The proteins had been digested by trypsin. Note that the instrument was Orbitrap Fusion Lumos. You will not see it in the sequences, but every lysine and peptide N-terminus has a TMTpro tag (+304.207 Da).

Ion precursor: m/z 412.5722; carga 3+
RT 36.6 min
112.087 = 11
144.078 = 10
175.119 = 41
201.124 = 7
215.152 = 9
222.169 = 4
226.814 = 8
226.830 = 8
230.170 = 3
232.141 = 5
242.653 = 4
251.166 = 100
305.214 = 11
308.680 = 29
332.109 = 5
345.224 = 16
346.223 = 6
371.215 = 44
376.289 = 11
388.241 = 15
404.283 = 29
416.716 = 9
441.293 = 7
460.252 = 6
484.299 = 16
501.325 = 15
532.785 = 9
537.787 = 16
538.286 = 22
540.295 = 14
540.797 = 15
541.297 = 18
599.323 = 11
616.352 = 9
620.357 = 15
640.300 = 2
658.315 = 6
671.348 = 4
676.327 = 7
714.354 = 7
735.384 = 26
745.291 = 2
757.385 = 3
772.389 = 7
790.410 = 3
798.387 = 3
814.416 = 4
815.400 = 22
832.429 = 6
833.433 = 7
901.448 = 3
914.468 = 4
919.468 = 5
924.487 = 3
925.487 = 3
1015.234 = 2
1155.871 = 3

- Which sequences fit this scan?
  VTDDIGRR (confidence 0.99)

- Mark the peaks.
  immonium R-NH3 = 112.087; y1 = 175.119; y4-NH3++ = 242.653; y4++ = 251.166; intact tag = 305.214; y5++ = 308.680; int. TDD = 332.109; y3-NH3 = 371.215; a1 = 376.289; y3 = 388.241; b1 = 404.283; y7++ = 416.716; y4-NH3 = 484.299; y4 = 501.325; y5-NH3 = 599.323; y5 = 616.352; b3 = 620.357; y6-NH3 = 714.354; b4 = 735.384; y7-H2O = 814.416; y7-NH3 = 815.400; y7 = 832.429